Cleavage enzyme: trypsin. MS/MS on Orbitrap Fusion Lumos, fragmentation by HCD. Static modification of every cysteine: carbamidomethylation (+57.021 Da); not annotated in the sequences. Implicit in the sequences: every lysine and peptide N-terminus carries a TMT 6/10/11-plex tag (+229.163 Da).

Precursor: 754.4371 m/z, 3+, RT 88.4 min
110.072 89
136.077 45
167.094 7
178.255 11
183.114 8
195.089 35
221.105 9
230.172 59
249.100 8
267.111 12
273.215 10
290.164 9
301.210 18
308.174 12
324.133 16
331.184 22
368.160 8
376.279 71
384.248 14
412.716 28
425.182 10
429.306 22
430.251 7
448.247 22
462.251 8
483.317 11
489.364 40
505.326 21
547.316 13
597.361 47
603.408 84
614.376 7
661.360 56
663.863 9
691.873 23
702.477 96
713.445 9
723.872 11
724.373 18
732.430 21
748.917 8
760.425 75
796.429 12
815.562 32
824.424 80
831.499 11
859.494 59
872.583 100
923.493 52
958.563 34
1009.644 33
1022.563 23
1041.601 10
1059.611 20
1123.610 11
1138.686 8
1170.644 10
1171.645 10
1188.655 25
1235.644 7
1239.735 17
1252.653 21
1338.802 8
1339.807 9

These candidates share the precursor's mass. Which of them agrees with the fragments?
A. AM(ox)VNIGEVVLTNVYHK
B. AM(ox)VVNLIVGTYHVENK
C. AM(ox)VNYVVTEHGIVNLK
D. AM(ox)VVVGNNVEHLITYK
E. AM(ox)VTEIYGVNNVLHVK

Pick C, AM(ox)VNYVVTEHGIVNLK. The b and y ion matches total 5 for A, 5 for B, 21 for C, 4 for D and 4 for E.

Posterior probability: 99%
Fragment matches:
110.072  immonium H
136.077  immonium Y
167.094  int HG-CO
195.089  int HG
230.172  whole tag
249.100  int EH-H2O
267.111  int EH
273.215  a1+
301.210  b1+
308.174  int HGI
324.133  int EHG
368.160  int TEH
376.279  y1+
384.248  b2-CH4SO+
425.182  int TEHG
448.247  b2+
483.317  b3-CH4SO+
489.364  y2+
505.326  y7++
547.316  b3+
597.361  b4-CH4SO+
603.408  y3+
661.360  b4+
702.477  y4+
723.872  b11++
724.373  b11++ iso1
760.425  b5-CH4SO+
796.429  a5+
815.562  y5+
824.424  b5+
859.494  b6-CH4SO+
872.583  y6+
923.493  b6+
958.563  b7-CH4SO+
1009.644  y7+
1022.563  b7+
1059.611  b8-CH4SO+
1123.610  b8+
1138.686  y8+
1188.655  b9-CH4SO+
1239.735  y9+
1252.653  b9+
1338.802  y10+
1339.807  y10+ iso1